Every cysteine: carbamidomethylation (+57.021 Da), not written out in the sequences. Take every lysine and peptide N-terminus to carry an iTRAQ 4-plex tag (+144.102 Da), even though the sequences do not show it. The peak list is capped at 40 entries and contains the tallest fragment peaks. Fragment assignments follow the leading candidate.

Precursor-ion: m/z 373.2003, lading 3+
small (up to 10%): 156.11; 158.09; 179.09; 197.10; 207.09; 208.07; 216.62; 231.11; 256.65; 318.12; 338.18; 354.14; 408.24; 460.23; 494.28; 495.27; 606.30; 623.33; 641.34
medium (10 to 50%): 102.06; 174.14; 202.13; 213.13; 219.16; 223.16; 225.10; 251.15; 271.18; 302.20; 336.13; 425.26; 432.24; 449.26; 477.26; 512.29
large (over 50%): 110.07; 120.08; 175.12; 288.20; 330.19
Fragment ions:
y1 +R	175.12
y2 +L	288.20
y3 +H	425.26
y3++	213.13
y4 +S	512.29
y4++	256.65
y5 +E	641.34
b1 +G	202.13
b2 +Q	330.19
b3 +F	477.26
b4 +E	606.30
y1-NH3	158.09
y2-NH3	271.18
y3-NH3	408.24
y4-H2O	494.28
y4-NH3	495.27
y5-H2O	623.33
b3-NH3	460.23
a1	174.14
a2	302.20
a3	449.26
internal SH-CO	197.10
internal SH-H2O	207.09
internal HL-CO	223.16
internal SH	225.10
internal HL	251.15
internal ESH-H2O	336.13
internal SHL	338.18
internal ESH	354.14
imm E	102.06
imm H	110.07
imm F	120.08
Matches:
#1 GQFESHLR - 0.99
Mods: only the fixed ones
Elemental formula: C46[13C]3H76N15[15N]O14
Bond coverage: 7 of 7
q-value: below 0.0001
Species: Mus musculus

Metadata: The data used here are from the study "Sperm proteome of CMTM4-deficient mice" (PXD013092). The sample derives from Mus musculus. The sample: material: sperm; itraq mix: Cmtm4 knockout and wild type. Cleavage enzyme: trypsin. The peptides were measured on Q Exactive.